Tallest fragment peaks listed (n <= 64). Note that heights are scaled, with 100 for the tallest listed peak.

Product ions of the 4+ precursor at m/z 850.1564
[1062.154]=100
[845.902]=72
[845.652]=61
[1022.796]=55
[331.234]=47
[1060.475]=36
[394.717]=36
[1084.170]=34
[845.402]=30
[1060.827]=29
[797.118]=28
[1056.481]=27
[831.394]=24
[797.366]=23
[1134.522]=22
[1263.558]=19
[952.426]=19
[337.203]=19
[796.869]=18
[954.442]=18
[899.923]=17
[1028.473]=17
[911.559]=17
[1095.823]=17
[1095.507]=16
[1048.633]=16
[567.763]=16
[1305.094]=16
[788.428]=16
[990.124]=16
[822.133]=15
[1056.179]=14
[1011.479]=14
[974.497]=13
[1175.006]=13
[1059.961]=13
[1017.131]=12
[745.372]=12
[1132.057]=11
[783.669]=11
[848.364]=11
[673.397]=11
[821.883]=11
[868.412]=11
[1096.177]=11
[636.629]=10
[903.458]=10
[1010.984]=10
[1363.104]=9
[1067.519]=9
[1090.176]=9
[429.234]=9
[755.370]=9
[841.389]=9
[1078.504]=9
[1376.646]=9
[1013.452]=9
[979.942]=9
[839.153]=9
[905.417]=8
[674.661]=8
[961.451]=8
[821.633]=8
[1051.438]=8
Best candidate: LVTDLTK(me3)VHTEC(cam)C(cam)HGDLLEC(cam)ADDRADLAK
How sure: moderate
Measured neutral mass: 3396.596 Da
Explained peaks: 331.234 [y3] | 673.397 [y6] | 337.203 [y6(2+)] | 788.428 [y7] | 394.717 [y7(2+)] | 903.458 [y8] | 974.497 [y9] | 1134.522 [y10] | 567.763 [y10(2+)] | 1263.558 [y11] | 1376.646 [y12] | 745.372 [y13(2+)] | 831.394 [y15(2+)] | 899.923 [y16(2+)] | 979.942 [y17(2+)] | 1059.961 [y18(2+)] | 1175.006 [y20(2+)] | 783.669 [y20(3+)] | 797.118 [y27(4+)] | 1095.507 [y28(3+)] | 821.883 [y28(4+)] | 429.234 [b4] | 1011.479 [b17(2+)] | 674.661 [b17(3+)] | 755.370 [b19(3+)] | 1363.104 [b23(2+)] | 1060.827 [b27(3+)] | 1051.438 [y18-17(2+)] | 845.652 [prec-18(4+)] | 845.902 [prec-17(4+)] | 797.366 [y27(4+) iso1] | 822.133 [y28(4+) iso1]

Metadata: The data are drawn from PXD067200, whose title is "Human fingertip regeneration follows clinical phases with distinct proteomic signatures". Sample source (organism): Homo sapiens. The sample: material: wound fluid; clinical group: fingertip amputation wound; treatment: silicone finger cap. The protein sample was treated with trypsin for digestion. The mass spectrometer was Q Exactive HF.